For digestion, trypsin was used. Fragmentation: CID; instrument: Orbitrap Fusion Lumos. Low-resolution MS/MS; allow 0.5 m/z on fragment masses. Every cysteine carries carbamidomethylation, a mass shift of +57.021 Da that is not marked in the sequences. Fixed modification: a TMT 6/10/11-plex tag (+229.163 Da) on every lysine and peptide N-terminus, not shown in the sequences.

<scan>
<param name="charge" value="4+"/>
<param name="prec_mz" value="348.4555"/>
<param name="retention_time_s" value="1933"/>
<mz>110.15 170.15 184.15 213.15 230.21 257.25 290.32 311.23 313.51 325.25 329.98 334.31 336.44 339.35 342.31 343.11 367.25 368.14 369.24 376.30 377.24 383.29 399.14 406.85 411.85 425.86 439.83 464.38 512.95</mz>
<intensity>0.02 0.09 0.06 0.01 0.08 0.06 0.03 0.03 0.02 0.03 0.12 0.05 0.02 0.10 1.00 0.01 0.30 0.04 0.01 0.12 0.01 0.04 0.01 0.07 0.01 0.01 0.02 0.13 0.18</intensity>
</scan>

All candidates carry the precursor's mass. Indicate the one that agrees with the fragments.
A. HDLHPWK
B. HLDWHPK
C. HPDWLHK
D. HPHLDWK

The answer is C.

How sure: very strong
What each peak is: 342.31 [y(6)³⁺]; 367.25 [b(1)]; 512.95 [y(6)²⁺]; 464.38 [b(2) or y(5)²⁺]; 376.30 [y(1)]; 339.35 [b(6)³⁺ or a(1)]; 406.85 [y(4)²⁺]; 184.15 [b(1)²⁺]; 257.25 [y(2)²⁺]; 383.29 [b(4)²⁺]; 368.14 [b(1) M+1]; 290.32 [b(3)²⁺]; 439.83 [b(5)²⁺]; 377.24 [y(1) M+1]